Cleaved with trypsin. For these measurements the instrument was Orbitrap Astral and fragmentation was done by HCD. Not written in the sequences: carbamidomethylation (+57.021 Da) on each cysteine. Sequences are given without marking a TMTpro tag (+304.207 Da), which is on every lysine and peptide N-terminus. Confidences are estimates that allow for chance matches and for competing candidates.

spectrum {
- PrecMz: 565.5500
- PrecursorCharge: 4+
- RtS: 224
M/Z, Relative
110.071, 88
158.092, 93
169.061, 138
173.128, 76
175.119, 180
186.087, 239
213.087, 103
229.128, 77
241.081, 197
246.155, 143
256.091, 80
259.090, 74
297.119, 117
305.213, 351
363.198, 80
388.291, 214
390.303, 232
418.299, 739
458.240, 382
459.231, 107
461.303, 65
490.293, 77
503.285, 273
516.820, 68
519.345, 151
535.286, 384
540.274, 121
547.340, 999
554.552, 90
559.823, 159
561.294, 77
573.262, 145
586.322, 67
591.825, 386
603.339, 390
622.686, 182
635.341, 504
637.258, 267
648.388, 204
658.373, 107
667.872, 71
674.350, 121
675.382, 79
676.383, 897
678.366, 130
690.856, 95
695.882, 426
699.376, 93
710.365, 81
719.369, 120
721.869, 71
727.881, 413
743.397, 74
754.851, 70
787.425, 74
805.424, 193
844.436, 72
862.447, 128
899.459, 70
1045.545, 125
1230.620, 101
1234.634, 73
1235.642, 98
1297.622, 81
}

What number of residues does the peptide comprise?
The peptide is 14 residues long.

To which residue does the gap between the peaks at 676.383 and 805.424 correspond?
The gap amounts to 129.041; the matching residue is glutamate (E) at residue mass 129.043.

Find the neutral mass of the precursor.
Taking the proton mass 1.00728 off the m/z and then multiplying by 4 gives 2258.171 Da.

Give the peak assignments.
175.119: y1 | 246.155: y2 | 637.258: y5 | 535.286: y6^2+ | 591.825: y7^2+ | 635.341: y8^2+ | 699.376: y9^2+ | 727.881: y10^2+ | 418.299: b1 | 547.340: b2 | 676.383: b3 | 805.424: b4 | 862.447: b5 | 158.092: y1-NH3 | 229.128: y2-NH3 | 573.262: y5-CH4SO | 503.285: y6-CH4SO^2+ | 559.823: y7-CH4SO^2+ | 603.339: y8-CH4SO^2+ | 690.856: y9-NH3^2+ | 695.882: y10-CH4SO^2+ | 719.369: y10-NH3^2+ | 658.373: b3-H2O | 844.436: b5-H2O | 390.303: a1 | 519.345: a2 | 648.388: a3 | 561.294: prec-NH3^4+ | 186.087: int GQ | 241.081: int EE-H2O | 259.090: int EE | 305.213: cleaved tag

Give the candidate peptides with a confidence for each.
LEEEGQSLKDEM[+15.9949]AR
Probability correct: 0.99
Could also be: none in contention